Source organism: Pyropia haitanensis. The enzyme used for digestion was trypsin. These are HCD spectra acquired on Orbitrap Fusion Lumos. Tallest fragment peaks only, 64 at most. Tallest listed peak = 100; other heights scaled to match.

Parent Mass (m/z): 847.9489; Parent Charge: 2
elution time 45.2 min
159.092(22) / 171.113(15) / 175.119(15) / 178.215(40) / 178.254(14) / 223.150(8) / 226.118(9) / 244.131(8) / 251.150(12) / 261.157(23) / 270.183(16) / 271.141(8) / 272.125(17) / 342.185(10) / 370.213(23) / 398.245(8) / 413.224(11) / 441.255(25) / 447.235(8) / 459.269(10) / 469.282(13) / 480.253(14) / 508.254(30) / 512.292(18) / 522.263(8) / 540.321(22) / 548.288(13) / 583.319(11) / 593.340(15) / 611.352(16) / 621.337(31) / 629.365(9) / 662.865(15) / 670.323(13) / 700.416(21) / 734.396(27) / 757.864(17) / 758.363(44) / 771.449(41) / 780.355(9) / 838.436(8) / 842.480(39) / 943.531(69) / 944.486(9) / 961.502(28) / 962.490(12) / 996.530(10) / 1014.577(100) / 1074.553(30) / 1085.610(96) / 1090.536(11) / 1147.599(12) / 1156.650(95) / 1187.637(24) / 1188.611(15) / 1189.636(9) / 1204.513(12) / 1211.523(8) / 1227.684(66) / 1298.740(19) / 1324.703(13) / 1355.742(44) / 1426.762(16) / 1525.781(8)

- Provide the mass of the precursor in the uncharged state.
  (m/z − 1.00728) × 2 = 1693.883 Da.

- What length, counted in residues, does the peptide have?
  Peptide length = 15 residues.

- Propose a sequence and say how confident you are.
  VDGVHLINLGETWNK
Estimated probability: 0.99

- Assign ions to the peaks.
  m/z 943.531: b9-H2O
m/z 621.337: b6
m/z 1074.553: y9
m/z 508.254: b5
m/z 1187.637: y10
m/z 261.157: y2
m/z 159.092: imm W
m/z 272.125: b3
m/z 593.340: a6
m/z 662.865: y11(2+)
m/z 1324.703: y11
m/z 548.288: y4
m/z 1147.599: b11
m/z 447.235: y3
m/z 244.131: a3

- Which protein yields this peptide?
  Uncharacterized protein (I4F81_003867, A0ACC3BUK1, Pyropia yezoensis), residues 42 to 56.

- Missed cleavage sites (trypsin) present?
  Count: 0.

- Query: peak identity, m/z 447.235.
  What appears at m/z 447.235 is y3, namely the last 3 residues (WNK), charge 1+.

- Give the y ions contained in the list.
  y2, y3, y4, y9, y10 and y11.